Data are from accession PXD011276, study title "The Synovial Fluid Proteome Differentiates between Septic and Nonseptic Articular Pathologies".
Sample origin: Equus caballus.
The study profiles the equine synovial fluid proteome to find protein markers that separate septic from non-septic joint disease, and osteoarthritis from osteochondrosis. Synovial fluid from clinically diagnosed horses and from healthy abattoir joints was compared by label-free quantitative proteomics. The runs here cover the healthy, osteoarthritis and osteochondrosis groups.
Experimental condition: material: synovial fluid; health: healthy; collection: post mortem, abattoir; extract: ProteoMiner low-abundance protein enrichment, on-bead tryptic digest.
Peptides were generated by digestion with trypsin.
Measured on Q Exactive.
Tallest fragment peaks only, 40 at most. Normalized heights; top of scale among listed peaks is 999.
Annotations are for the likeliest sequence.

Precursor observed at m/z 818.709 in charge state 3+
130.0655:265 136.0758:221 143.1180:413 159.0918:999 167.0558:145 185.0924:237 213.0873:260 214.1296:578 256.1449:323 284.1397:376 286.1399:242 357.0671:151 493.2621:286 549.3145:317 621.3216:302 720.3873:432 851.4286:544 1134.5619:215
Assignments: y5 at 493.2621; y6 at 621.3216; y7 at 720.3873; y8 at 851.4286; y10 at 1134.5619; b3 at 286.1399; a2 at 143.1180; internal-DP-CO at 185.0924; internal-DP at 213.0873; internal-PW-CO at 256.1449; internal-PW at 284.1397; W immonium at 159.0918
Candidates:
1) GLDATEAGEDFVDPWMVQTSSAK - fairly high
Formula: C106H160N26O39S
Explained intensity: 73%
Cleavages seen: 6 of 22
From protein: Tryptophan--tRNA ligase, cytoplasmic (WARS1, A0A9L0R368)
Organism: Equus caballus
Measured neutral mass: 2453.105 Da
Order not shown by the fragments: G1-D3, A4-D13, P14-W15, T19-K23